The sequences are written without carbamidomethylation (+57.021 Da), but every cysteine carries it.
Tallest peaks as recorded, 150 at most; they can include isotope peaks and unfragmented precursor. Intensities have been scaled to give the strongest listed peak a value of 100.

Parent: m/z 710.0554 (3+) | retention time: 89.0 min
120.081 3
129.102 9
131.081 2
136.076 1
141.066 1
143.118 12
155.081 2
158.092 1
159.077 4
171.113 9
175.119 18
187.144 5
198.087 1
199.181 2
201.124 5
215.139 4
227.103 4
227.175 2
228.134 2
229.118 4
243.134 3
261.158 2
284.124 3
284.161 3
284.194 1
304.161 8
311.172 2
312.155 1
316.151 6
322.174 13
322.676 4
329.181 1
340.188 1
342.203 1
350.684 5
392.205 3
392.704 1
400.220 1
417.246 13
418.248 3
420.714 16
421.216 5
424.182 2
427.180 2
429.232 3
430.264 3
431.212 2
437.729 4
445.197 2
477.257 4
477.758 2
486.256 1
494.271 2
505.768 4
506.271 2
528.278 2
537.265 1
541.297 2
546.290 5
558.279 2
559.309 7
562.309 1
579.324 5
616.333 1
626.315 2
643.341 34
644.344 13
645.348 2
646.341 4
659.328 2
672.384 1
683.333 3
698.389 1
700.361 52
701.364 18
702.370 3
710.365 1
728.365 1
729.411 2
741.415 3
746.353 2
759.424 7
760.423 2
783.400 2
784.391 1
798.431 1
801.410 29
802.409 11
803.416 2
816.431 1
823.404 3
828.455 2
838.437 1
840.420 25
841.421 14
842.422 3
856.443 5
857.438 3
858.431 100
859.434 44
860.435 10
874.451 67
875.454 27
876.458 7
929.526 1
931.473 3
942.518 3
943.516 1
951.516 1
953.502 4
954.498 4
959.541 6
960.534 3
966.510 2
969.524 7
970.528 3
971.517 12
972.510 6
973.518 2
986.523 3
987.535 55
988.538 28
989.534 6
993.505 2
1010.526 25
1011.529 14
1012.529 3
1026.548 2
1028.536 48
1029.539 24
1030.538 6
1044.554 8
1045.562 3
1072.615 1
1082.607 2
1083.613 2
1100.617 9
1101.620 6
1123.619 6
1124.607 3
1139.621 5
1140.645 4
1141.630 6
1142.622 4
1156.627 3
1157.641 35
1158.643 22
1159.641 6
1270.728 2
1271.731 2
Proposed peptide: KSTLESLDILGLGTGPEIER
How sure: 99%
Calculated mass: 2127.1423 Da
Matched intensity: 90%
Bond coverage: 16 of 19
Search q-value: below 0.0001
Neutral mass: 2127.144 Da
Fragment matches: GT-CO internal 131.081, GT-H2O internal 141.066, LG-CO internal 143.118, GP internal 155.081, y1-NH3 158.092, GT internal 159.077, LG internal 171.113, y1 175.119, TL-CO internal 187.144, IL-CO internal 199.181, SL internal 201.124, TL internal 215.139, PE internal 227.103, IL internal 227.175, GLG internal 228.134, LD internal 229.118, LE internal 243.134, GPE internal 284.124, ILG internal 284.194, y2 304.161, SLD internal 316.151, y5^2 322.174, y5^2 isotope 322.676, GLGT internal 329.181, PEI internal 340.188, LDI internal 342.203, y6^2 350.684, y7-H2O^2 392.205, y7-H2O^2 isotope 392.704, y3-NH3 400.220, y3 417.246, y3 isotope 418.248, y8-H2O^2 420.714, y8-H2O^2 isotope 421.216, SLDI internal 429.232, b4 430.264, STLE internal 431.212, b8^2 437.729, y9-H2O^2 477.257, y9-H2O^2 isotope 477.758, y9^2 486.256, b9^2 494.271, y10-H2O^2 505.768, y10-H2O^2 isotope 506.271, y4-H2O 528.278, b5-H2O 541.297, y4 546.290, b5 559.309, y11-H2O^2 562.309, b11^2 579.324, y5-NH3 626.315, y5 643.341, y5 isotope 644.344, y5 2nd isotope 645.348, b6 646.341, y6-NH3 683.333, y6 700.361, y6 isotope 701.364, y6 2nd isotope 702.370, b7-H2O 741.415, b7 759.424, b7 isotope 760.423, y7-H2O 783.400, y7 801.410, y7 isotope 802.409, y7 2nd isotope 803.416, y8-H2O 840.420, y8-H2O isotope 841.421, y8-H2O 2nd isotope 842.422, y8 858.431, y8 isotope 859.434, y8 2nd isotope 860.435, b8 874.451, b8 isotope 875.454, b8 2nd isotope 876.458, y9-H2O 953.502, y9-H2O isotope 954.498, a9 959.541, b9-H2O 969.524, b9-H2O isotope 970.528, y9 971.517, b9 987.535, b9 isotope 988.538, b9 2nd isotope 989.534, y10-H2O 1010.526, y10-H2O isotope 1011.529, y10-H2O 2nd isotope 1012.529, y10 1028.536, y10 isotope 1029.539, y10 2nd isotope 1030.538, b10-H2O 1082.607, b10-H2O isotope 1083.613, b10 1100.617, b10 isotope 1101.620, y11-H2O 1123.619, b11-H2O 1139.621, y11 1141.630, b11 1157.641, b11 isotope 1158.643, b11 2nd isotope 1159.641, b12 1270.728, b12 isotope 1271.731

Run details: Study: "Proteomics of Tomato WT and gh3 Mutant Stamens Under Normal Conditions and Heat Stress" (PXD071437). The sample originates from Solanum lycopersicum. Sample conditions: strain: Micro-Tom; material: stamens from 10 mm floral buds. The proteins had been digested by trypsin. Instrument for these spectra: Q Exactive.